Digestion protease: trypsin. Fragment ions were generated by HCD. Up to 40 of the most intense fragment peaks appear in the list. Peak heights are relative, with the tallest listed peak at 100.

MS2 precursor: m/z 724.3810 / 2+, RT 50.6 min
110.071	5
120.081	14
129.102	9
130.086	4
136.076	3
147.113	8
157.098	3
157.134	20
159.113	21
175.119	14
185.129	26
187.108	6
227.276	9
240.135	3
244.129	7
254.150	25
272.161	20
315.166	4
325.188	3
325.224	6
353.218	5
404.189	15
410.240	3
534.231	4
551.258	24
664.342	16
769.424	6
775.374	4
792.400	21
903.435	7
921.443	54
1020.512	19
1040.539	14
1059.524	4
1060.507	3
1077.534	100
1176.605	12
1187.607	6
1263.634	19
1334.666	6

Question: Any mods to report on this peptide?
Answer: No reportable modification.

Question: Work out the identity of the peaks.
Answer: 1077.534 (y_10), 921.443 (y_8), 185.129 (b_2), 254.150 (b_3-H2O), 551.258 (y_5), 159.113 (internal SV-CO), 792.400 (y_7), 272.161 (b_3), 157.134 (a_2), 1263.634 (y_12), 1020.512 (y_9), 664.342 (y_6), 404.189 (y_4), 120.081 (imm. F), 175.119 (y_1), 1176.605 (y_11), 129.102 (internal VG-CO), 903.435 (y_8-H2O), 244.129 (internal SVG), 1334.666 (y_13), 187.108 (internal SV), 353.218 (b_4-H2O), 775.374 (y_7-NH3), 315.166 (internal ASVG), 1059.524 (y_10-H2O), 534.231 (y_5-NH3), 1060.507 (y_10-NH3), 157.098 (internal VG), 410.240 (b_5-H2O)

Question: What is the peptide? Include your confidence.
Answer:
* LASVGVEQIFGGDR	very high, 99%

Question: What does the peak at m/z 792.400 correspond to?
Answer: Peak m/z 792.400 -> y_7: the last 7 residues (QIFGGDR), charge 1+.

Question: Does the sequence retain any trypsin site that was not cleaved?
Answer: There are none.

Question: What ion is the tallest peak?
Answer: The ion y_10 gives the peak at m/z 1077.534; it corresponds to the last 10 residues (GVEQIFGGDR), charge 1+.

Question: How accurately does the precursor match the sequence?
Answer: Calc. m/z 724.3806, error +0.5 ppm.